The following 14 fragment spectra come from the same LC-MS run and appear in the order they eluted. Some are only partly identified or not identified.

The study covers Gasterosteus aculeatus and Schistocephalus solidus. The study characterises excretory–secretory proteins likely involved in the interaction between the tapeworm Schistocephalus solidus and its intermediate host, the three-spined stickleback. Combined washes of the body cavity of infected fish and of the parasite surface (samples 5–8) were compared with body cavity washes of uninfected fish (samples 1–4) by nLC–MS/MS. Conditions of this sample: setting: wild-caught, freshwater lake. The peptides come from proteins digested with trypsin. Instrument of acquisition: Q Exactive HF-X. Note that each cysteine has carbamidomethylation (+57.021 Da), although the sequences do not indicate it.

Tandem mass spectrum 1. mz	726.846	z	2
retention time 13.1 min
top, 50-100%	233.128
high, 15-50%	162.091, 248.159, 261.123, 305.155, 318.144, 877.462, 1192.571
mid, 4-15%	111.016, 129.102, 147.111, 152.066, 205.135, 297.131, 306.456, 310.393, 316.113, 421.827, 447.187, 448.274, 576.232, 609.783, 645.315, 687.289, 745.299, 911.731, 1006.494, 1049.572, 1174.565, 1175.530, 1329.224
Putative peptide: (+26.02)-YAGEEGDKESLTK
Assignment confidence: 60%
Could also be: none
Fragment ions: 147.111: y(1), 248.159: y(2), 448.274: y(4), 877.462: y(8), 1006.494: y(9), 1192.571: y(11), 261.123: b(2), 318.144: b(3), 447.187: b(4), 576.232: b(5), 129.102: y(1)-18, 1174.565: y(11)-18, 1175.530: y(11)-17, 162.091: a(1), 233.128: a(2), 316.113: int(GEE)

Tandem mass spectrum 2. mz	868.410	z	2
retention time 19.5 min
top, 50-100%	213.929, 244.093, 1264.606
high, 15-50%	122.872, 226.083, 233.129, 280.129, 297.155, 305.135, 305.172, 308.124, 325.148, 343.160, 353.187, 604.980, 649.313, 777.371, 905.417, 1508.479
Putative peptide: ENVEPYVQQAGDTASK
Assignment confidence: 90%
Could also be: none
Share of listed intensity explained: 52% | Cleavages seen: 6 of 15
Fragment ions: 649.313: y(7), 777.371: y(8), 905.417: y(9), 1264.606: y(12), 244.093: b(2), 343.160: b(3), 226.083: b(2)-18, 325.148: b(3)-18

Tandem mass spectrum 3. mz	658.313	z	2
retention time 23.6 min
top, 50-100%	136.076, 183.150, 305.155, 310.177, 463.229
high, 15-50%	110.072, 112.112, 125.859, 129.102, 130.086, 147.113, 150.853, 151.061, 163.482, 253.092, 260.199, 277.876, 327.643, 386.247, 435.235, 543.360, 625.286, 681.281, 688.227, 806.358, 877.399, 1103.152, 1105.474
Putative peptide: (+26.02)-ALDHLDDAEYK
Assignment confidence: 85%
Could also be: none
Share of listed intensity explained: 59% | Cleavages seen: 7 of 10
Fragment ions: 147.113: y(1), 310.177: y(2), 625.286: y(5), 1105.474: y(9), 463.229: b(4), 806.358: b(7), 877.399: b(8), 129.102: y(1)-18, 130.086: y(1)-17, 183.150: a(2), 435.235: a(4), 253.092: int(DH), 110.072: imm H, 136.076: imm Y

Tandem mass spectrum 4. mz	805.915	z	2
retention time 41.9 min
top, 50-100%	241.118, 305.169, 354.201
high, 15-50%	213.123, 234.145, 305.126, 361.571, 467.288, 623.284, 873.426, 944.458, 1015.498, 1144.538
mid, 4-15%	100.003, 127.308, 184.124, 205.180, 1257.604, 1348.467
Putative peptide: (+26.02)-VDLIEAAHLCSAASK
Assignment confidence: 90%
Could also be: none
Share of listed intensity explained: 69% | Cleavages seen: 8 of 14
Fragment ions: 234.145: y(2), 623.284: y(6), 873.426: y(8), 944.458: y(9), 1015.498: y(10), 1144.538: y(11), 241.118: b(2), 354.201: b(3), 467.288: b(4), 213.123: a(2)

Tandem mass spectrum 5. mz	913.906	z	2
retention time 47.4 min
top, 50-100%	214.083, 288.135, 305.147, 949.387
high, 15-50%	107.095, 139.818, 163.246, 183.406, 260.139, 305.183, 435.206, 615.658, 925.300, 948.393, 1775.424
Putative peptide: TWIEYWPTN(+0.98)AECQK
Assignment confidence: 35%
Could also be: none
Fragment ions: 435.206: y(3), 948.393: y(8), 288.135: b(2), 260.139: a(2)

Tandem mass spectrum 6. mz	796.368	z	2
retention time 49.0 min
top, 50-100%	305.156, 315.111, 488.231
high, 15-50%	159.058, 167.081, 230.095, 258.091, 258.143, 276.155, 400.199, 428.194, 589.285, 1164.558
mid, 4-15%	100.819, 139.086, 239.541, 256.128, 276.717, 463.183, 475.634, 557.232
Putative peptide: (+26.02)-CAGIEFDAITPDEK
Assignment confidence: 90%
Could also be: none
Share of listed intensity explained: 75% | Cleavages seen: 7 of 13
Fragment ions: 276.155: y(2), 488.231: y(4), 589.285: y(5), 1164.558: y(10), 258.091: b(2), 315.111: b(3), 428.194: b(4), 557.232: b(5), 258.143: y(2)-18, 159.058: a(1), 230.095: a(2), 400.199: a(4), 463.183: int(EFDA)

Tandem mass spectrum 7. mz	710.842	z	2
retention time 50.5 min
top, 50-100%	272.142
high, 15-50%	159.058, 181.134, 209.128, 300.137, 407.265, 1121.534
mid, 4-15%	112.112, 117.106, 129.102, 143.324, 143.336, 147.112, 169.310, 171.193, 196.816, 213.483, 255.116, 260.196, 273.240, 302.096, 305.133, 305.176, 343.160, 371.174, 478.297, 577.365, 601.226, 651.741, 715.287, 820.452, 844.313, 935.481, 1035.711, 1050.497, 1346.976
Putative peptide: (+26.02)-CLADDAGDVAFIK
Assignment confidence: 85%
Could also be: none
Share of listed intensity explained: 64% | Cleavages seen: 9 of 12
Fragment ions: 147.112: y(1), 260.196: y(2), 407.265: y(3), 478.297: y(4), 577.365: y(5), 820.452: y(8), 935.481: y(9), 1050.497: y(10), 1121.534: y(11), 300.137: b(2), 371.174: b(3), 601.226: b(5), 844.313: b(8), 129.102: y(1)-18, 159.058: a(1), 272.142: a(2), 302.096: int(ADD), 343.160: int(AGDV)

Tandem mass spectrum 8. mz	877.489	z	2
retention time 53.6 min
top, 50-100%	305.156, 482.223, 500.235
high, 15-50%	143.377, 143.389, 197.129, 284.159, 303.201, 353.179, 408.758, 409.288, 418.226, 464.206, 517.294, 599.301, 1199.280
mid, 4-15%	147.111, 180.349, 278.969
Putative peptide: (+26.02)-LGSSEVAQVQLVVDGVK
Assignment confidence: 90%
Could also be: none
Share of listed intensity explained: 60% | Cleavages seen: 8 of 16
Fragment ions: 147.111: y(1), 303.201: y(3), 418.226: y(4), 517.294: y(5), 197.129: b(2), 284.159: b(3), 500.235: b(5), 599.301: b(6), 353.179: b(4)-18, 482.223: b(5)-18

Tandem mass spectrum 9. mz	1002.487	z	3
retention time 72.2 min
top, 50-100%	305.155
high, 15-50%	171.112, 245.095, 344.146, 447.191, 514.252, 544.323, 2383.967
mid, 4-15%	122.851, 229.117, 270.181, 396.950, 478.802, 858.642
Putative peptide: AVVEDLPM(+15.99)PFSDIDAALCSNEGIHLFK with an M+1 precursor
Assignment confidence: 55%
Could also be: none
Fragment ions: 544.323: y(4), 171.112: b(2), 270.181: b(3), 514.252: b(5)

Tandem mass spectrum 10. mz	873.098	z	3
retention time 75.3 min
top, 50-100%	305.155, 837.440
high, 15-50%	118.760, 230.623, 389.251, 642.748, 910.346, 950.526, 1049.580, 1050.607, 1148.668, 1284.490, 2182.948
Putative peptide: VHDDAEDQTASDLAVVLFETATLR with an M+1 precursor
Assignment confidence: 90%
Could also be: none
Share of listed intensity explained: 62% | Cleavages seen: 7 of 23
Fragment ions: 389.251: y(3), 837.440: y(7), 950.526: y(8), 1049.580: y(9), 1148.668: y(10), 910.346: b(8), 1284.490: b(12), 642.748: b(12)^2+

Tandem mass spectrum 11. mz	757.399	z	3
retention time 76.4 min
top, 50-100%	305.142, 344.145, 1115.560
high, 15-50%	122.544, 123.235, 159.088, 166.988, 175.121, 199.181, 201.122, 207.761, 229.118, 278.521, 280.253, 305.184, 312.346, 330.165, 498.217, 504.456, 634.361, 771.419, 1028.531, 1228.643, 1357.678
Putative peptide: IDDLTAGLLELSEQHAFQLR with an M+1 precursor
Assignment confidence: 90%
Could also be: none
Share of listed intensity explained: 56% | Cleavages seen: 9 of 19
Fragment ions: 175.121: y(1), 634.361: y(5), 771.419: y(6), 1028.531: y(8), 1115.560: y(9), 1228.643: y(10), 1357.678: y(11), 229.118: b(2), 344.145: b(3), 201.122: a(2), 330.165: int(DLT)

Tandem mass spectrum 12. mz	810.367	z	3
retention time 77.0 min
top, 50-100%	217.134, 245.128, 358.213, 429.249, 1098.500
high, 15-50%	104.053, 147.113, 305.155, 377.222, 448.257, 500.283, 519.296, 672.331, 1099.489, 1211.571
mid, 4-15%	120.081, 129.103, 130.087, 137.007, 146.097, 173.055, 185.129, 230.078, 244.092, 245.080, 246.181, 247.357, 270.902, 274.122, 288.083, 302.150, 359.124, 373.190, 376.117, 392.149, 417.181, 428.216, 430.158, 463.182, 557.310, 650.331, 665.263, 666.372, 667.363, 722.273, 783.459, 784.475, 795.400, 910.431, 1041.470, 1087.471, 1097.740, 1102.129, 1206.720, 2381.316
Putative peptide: (+26.02)-AFLAAGDADGDGMIGMDEFAAMVK
Assignment confidence: 90%
Could also be: none
Share of listed intensity explained: 77% | Cleavages seen: 18 of 23 | From protein: Parvalbumin (G3P4E3) | Protein's organism: Gasterosteus aculeatus
Fragment ions: 147.113: y(1), 246.181: y(2), 377.222: y(3), 448.257: y(4), 519.296: y(5), 666.372: y(6), 795.400: y(7), 910.431: y(8), 1041.470: y(9), 1098.500: y(10), 1211.571: y(11), 245.128: b(2), 358.213: b(3), 429.249: b(4), 500.283: b(5), 557.310: b(6), 672.331: b(7), 1087.471: b(12), 129.103: y(1)-18, 130.087: y(1)-17, 217.134: a(2), 173.055: int(GD), 185.129: int(LA), 230.078: int(GDG), 244.092: int(AGD), 274.122: int(AAM), 288.083: int(DGD), 373.190: int(AAMV), 376.117: int(MDE), 417.181: int(DGMI), 463.182: int(DEFA), 104.053: imm M, 120.081: imm F

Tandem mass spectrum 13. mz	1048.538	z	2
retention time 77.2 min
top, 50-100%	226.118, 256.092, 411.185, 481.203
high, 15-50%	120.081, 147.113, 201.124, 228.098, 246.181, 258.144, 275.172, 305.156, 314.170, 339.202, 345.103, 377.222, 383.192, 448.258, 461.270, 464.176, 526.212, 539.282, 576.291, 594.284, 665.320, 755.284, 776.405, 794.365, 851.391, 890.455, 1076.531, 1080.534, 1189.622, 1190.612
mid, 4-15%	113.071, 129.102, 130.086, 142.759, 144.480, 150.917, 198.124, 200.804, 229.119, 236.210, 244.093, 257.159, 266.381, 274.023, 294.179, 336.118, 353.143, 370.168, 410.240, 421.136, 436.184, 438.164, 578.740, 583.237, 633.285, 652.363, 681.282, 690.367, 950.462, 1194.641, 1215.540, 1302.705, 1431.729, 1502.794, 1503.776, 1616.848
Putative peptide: (+26.02)-NDPQLAELIWNSLDSVQK
Assignment confidence: 90%
Could also be: none
Share of listed intensity explained: 59% | Cleavages seen: 14 of 17
Fragment ions: 147.113: y(1), 275.172: y(2), 461.270: y(4), 576.291: y(5), 776.405: y(7), 890.455: y(8), 1076.531: y(9), 1189.622: y(10), 1302.705: y(11), 1431.729: y(12), 1502.794: y(13), 256.092: b(2), 353.143: b(3), 481.203: b(4), 594.284: b(5), 665.320: b(6), 794.365: b(7), 129.102: y(1)-18, 130.086: y(1)-17, 257.159: y(2)-18, 258.144: y(2)-17, 336.118: b(3)-17, 464.176: b(4)-17, 1503.776: b(13)-17, 113.071: a(1), 228.098: a(2), 198.124: int(PQ-28), 201.124: int(SL), 226.118: int(PQ), 229.119: int(LD), 314.170: int(LAE), 339.202: int(PQL), 410.240: int(PQLA), 539.282: int(PQLAE), 652.363: int(PQLAEL)

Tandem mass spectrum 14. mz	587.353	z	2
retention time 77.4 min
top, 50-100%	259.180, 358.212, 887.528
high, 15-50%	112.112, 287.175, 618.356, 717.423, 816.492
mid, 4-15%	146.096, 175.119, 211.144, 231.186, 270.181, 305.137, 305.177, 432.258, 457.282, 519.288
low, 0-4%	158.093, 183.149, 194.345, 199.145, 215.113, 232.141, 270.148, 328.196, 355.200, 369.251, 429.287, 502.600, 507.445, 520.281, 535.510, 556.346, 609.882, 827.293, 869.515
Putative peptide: (+26.02)-FLAVVVSSLGR
Assignment confidence: 70%
Could also be: none
Fragment ions: 175.119: y(1), 232.141: y(2), 432.258: y(4), 519.288: y(5), 618.356: y(6), 717.423: y(7), 816.492: y(8), 887.528: y(9), 287.175: b(2), 358.212: b(3), 457.282: b(4), 556.346: b(5), 158.093: y(1)-17, 215.113: y(2)-17, 328.196: y(3)-17, 869.515: y(9)-18, 146.096: a(1), 259.180: a(2), 429.287: a(4), 199.145: int(VV), 270.181: int(AVV), 369.251: int(AVVV)